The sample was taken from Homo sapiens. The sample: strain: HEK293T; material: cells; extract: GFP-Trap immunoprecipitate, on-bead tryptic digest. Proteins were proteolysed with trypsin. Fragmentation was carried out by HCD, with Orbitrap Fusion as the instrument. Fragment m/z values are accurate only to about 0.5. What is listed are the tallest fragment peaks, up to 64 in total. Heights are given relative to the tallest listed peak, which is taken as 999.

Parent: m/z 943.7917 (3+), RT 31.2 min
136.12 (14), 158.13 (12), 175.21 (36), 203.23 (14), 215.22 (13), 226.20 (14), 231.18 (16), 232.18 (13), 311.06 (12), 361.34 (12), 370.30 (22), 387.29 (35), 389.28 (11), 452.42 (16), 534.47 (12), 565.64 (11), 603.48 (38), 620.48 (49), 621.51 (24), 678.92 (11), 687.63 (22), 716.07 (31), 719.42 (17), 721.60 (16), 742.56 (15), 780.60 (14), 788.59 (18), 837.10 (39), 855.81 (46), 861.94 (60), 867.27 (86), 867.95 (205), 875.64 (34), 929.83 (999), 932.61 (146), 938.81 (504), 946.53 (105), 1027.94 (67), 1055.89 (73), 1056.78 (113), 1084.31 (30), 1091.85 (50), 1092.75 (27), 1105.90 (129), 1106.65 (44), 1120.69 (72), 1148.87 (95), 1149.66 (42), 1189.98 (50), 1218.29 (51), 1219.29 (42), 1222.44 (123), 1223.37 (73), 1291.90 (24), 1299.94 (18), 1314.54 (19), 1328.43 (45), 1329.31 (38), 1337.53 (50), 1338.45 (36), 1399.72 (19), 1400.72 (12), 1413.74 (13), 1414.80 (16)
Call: TERFGQGGAGPVGGQGPRGMGPGTPAGYGR (99%)
Modified residues: none | Molecular formula: C119H185N41O38S | Theoretical neutral mass: 2828.3525 Da | Mass error: +0.3 ppm | Bond coverage: 13 of 29 | Species: Homo sapiens
Ion assignments: 175.21 = y1 | 370.30 = b3-NH3 | 387.29 = b3 | 603.48 = y6-NH3 | 620.48 = y6 | 621.51 = y6 M+1 | 687.63 = y14 2+ | 716.07 = y15 2+ | 837.10 = y18 2+ | 855.81 = b18 2+ | 875.64 = y9 | 932.61 = y10 | 1027.94 = y23 2+ | 1105.90 = b24 2+ | 1120.69 = y12 | 1148.87 = y26 2+ | 1189.98 = b26 2+ | 1218.29 = b27 2+ | 1222.44 = y27 2+ | 1328.43 = b29 2+